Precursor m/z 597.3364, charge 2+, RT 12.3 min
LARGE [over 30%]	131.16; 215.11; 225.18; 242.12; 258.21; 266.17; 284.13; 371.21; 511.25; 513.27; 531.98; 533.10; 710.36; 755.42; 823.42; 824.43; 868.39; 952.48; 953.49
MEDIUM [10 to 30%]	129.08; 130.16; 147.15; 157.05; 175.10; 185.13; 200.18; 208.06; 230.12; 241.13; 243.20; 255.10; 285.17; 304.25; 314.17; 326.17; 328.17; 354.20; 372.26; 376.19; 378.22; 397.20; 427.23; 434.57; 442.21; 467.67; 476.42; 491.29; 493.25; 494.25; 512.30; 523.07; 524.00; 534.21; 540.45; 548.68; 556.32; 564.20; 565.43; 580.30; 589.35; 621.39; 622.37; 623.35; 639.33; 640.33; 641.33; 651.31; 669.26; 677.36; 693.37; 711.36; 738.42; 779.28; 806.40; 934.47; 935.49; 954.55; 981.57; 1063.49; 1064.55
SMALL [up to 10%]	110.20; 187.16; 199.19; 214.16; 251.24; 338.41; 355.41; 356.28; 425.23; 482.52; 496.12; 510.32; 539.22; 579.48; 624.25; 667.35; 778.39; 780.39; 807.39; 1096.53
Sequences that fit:
  IQELAQNIHK: almost certain, 99%
Chemical formula: C52H88N16O16
Theoretical neutral mass: 1192.6564 Da
Error: +1.5 ppm
Intensity explained: 45%
Bond coverage: 8 of 9
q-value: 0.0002
Assignments:
y1-H2O+ 129.08
y1+ 147.15
a2+ 214.16
b2-NH3+ 225.18
b2+ 242.12
y2-H2O+ 266.17
y2+ 284.13
b3-NH3+ 354.20
b3+ 371.21
b3+ 13C 372.26
y3+ 397.20
y4-H2O+ 493.25
y4-NH3+ 494.25
y4+ 511.25
y4+ 13C 512.30
y5+ 639.33
y5+ 13C 640.33
y6-NH3+ 693.37
y6+ 710.36
y6+ 13C 711.36
y7-NH3+ 806.40
y7-NH3+ 13C 807.39
y7+ 823.42
y7+ 13C 824.43
y8-H2O+ 934.47
y8-NH3+ 935.49
y8+ 952.48
y8+ 13C 953.49
y9-NH3+ 1063.49
y9-NH3+ 13C 1064.55

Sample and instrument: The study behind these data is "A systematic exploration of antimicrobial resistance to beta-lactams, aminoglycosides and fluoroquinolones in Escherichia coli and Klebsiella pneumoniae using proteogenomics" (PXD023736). Organism(s): Escherichia coli. Recorded for this sample: material: cell pellet; medium: Mueller-Hinton II broth; time: overnight culture. Enzyme: trypsin. Acquired on Orbitrap Fusion Lumos with HCD. Fragment m/z values are accurate only to about 0.5.